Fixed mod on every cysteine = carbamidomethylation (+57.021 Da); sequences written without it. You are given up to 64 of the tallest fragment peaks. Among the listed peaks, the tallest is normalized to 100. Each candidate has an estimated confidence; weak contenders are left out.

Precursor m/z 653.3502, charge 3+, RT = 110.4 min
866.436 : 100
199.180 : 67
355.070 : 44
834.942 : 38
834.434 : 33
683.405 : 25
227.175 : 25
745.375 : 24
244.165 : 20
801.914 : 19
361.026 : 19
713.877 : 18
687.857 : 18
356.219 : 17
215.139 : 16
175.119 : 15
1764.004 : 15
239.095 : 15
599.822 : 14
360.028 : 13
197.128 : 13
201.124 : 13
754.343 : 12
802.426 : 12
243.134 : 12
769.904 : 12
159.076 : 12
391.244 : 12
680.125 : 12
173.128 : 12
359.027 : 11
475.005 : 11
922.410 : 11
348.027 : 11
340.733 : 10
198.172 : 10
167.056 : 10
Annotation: {"175.12": "y1", "687.86": "y12(2+)", "745.38": "y13(2+)", "801.91": "y14(2+)", "866.44": "y15(2+)", "227.18": "b2", "356.22": "b3", "834.43": "y15-64(2+)", "199.18": "a2", "173.13": "internal-LS-28", "197.13": "internal-IT-18", "201.12": "internal-LS", "215.14": "internal-IT", "243.13": "internal-IE", "834.94": "y15-64(2+) M+1"}
Best candidate: IIEIDITPNRGDM[Oxidation]LSVR (confidence 90%)
Modified residues: oxidation on M13 | Elemental formula: C83H144N24O28S | Calculated monoisotopic mass: 1957.0303 Da | Precursor mass error: -0.8 ppm | Intensity explained: 56% | Bond coverage: 5 of 16 | Taxon: Aquifex aeolicus | Observed mass: 1957.029 Da

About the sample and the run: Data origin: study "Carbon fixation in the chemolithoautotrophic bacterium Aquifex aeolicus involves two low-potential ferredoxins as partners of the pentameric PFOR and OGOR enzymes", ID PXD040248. The sample originates from Aquifex aeolicus. Conditions of this sample: strain: VF5; material: cells; medium: SME mineral medium with H2/CO2 and thiosulfate; time: late exponential phase; extract: soluble fraction. Peptides were generated by digestion with trypsin. Instrument: Q Exactive; fragmentation: HCD.